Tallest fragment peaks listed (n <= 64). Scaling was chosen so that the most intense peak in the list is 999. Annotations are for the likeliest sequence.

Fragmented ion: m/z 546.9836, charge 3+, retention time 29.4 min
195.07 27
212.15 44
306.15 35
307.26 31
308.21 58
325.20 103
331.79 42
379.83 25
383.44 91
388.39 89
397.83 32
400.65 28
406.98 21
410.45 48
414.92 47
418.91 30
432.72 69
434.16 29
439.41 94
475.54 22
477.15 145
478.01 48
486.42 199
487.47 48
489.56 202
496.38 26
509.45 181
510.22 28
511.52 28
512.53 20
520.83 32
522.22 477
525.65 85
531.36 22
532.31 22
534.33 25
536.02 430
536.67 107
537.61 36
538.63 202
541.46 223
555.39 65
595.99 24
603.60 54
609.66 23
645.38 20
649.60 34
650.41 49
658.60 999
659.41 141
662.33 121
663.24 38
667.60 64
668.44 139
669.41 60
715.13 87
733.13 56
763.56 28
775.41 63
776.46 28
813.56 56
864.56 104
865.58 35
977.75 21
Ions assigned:
658.60: b12-H2O^2+
489.56: b9^2+
486.42: y8^2+
668.44: b6
662.33: y5
864.56: b8
383.44: b7^2+
388.39: y6^2+
555.39: b5
667.60: b12^2+
775.41: y6
669.41: b6 isotope
650.41: b6-H2O
663.24: y5 isotope
865.58: b8 isotope
306.15: y2
434.16: y3
776.46: y6 isotope
977.75: b9
Best hit: KLEAILPVINNQMR, 0.99
Molecular formula: C72H127N21O20S | Monoisotopic mass: 1637.9287 Da | Precursor error: +0.2 ppm | Intensity explained: 41% | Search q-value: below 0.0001 | Protein's organism: Eubacterium limosum

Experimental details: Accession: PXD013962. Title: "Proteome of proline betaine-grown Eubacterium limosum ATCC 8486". The sample comes from Eubacterium limosum. Experimental condition: strain: ATCC 8486; material: cells; medium: defined medium with 50 mM proline betaine; treatment: growth substrate proline betaine. Cleaved with trypsin. Recorded on Orbitrap Fusion. Low-resolution MS/MS; allow 0.5 m/z on fragment masses.